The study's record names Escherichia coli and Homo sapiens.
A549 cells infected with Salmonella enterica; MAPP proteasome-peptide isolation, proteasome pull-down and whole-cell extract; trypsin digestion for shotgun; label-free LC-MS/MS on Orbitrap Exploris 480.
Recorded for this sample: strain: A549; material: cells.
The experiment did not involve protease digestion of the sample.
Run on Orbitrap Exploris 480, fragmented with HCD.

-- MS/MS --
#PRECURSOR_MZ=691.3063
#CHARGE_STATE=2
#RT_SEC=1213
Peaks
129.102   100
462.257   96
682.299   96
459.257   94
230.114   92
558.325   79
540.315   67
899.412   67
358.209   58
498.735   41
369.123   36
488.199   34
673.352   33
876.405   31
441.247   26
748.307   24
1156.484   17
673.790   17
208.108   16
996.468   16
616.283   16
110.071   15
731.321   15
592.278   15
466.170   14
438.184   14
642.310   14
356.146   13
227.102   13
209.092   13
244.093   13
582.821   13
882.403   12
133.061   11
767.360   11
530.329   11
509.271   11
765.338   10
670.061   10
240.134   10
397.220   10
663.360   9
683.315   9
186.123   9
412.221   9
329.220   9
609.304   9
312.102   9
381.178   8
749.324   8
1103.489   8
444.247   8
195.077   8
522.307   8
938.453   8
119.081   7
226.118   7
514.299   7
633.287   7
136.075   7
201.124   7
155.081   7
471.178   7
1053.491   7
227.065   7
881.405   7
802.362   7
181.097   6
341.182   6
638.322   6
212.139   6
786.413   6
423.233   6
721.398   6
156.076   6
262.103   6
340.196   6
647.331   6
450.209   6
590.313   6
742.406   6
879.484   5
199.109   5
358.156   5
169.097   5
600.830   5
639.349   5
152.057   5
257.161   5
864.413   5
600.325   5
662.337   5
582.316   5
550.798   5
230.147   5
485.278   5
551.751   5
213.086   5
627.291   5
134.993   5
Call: QPCGPPADKPEEN (very high)
Mods: none
Share of listed intensity explained: 34%
Bonds covered: 9 of 12
From protein: Splicing factor 3B subunit 5 (SF3B5, Q9BWJ5)
Species: Homo sapiens
Precursor neutral mass: 1380.598 Da
Stretches of unproven order: Q1-P2, D8-K9, P10-E11
What each peak is:
133.061 y1
208.108 b2-H2O
209.092 b2-NH3
226.118 b2
244.093 y2-H2O
262.103 y2
312.102 b3-NH3
341.182 int DKP
356.146 int PEE
369.123 b4-NH3
381.178 int PPAD
412.221 int PADK
450.209 y8 2+
466.170 b5-NH3
471.178 y4-NH3
488.199 y4
498.735 y9 2+
509.271 int PPADK
551.751 b11-H2O 2+
633.287 b7-H2O
682.299 parent-H2O 2+
731.321 y6
748.307 b8-H2O
802.362 y7
876.405 b9-H2O
881.405 y8-H2O
899.412 y8
996.468 y9
1053.491 y10
1103.489 b11-NH3
1156.484 y11